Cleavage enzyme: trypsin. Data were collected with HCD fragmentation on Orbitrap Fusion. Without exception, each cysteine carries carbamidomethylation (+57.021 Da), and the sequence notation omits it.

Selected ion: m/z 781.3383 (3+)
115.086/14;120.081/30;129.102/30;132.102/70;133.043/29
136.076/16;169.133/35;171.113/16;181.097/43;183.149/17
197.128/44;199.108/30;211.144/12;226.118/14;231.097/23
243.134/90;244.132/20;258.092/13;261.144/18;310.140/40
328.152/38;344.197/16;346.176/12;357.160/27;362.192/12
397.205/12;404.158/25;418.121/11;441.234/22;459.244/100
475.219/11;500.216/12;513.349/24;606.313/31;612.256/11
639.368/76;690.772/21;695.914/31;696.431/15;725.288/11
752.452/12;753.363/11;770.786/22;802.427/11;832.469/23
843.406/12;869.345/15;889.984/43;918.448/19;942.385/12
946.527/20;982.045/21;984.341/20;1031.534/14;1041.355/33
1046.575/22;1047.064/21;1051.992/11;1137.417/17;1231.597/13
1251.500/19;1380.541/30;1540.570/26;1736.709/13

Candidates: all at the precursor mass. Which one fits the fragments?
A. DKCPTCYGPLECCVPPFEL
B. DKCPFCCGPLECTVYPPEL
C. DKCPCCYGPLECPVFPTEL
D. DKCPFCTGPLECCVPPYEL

C fits best.

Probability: 99%
Assignments: 120.081 is imm(F), 132.102 is y1, 133.043 is imm(C(cam)), 136.076 is imm(Y), 169.133 is internal PV-CO, 171.113 is internal PT-CO, 181.097 is internal PT-H2O, 183.149 is internal PL-CO, 197.128 is internal PV, 199.108 is internal PT, 211.144 is internal PL, 226.118 is b2-H2O, 231.097 is internal TE, 243.134 is y2-H2O, 244.132 is b2, 258.092 is internal CP, 261.144 is y2, 310.140 is internal PTE-H2O, 328.152 is internal PTE, 344.197 is internal PVF, 346.176 is internal FPT, 357.160 is internal CPV, 362.192 is y3, 397.205 is internal GPLE, 404.158 is b3, 418.121 is internal CPC, 441.234 is y4-H2O, 459.244 is y4, 475.219 is internal FPTE, 500.216 is internal PLEC, 606.313 is y5, 690.772 is b11++, 770.786 is b12++, 802.427 is y7, 942.385 is b15++, 984.341 is b7, 1041.355 is b8, 1251.500 is b10, 1380.541 is b11, 1540.570 is b12, 1736.709 is b14